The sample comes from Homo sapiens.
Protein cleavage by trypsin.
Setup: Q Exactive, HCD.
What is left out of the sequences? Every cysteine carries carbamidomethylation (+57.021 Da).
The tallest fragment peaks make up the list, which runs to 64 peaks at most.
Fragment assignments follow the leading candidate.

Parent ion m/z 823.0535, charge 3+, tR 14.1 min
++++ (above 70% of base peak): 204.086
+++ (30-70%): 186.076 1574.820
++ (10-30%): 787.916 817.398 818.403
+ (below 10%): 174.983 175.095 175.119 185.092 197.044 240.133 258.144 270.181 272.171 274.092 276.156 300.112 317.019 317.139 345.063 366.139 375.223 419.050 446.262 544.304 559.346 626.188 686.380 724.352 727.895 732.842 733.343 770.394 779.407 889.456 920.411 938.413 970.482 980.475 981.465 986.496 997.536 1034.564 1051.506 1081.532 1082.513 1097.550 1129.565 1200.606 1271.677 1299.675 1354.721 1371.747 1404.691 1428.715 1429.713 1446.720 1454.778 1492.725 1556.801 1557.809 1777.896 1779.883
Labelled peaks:
276.156  y2
375.223  y3
446.262  y4
559.346  y5
317.139  b2
997.536  b9
258.144  y2-H2O
300.112  b2-NH3
186.076  ox HexNAc-H2O
204.086  ox HexNAc
366.139  ox HexHexNAc
686.380  Y0 2+
787.916  Y1 2+
889.456  Y2 2+
970.482  Y3 2+
1051.506  Y4 2+
1371.747  Y0
1574.820  Y1
1777.896  Y2
First choice: CRPINATLAVEK plus an N-glycan near 1095 Da; its composition is open (90%)
Neutral mass: 2466.139 Da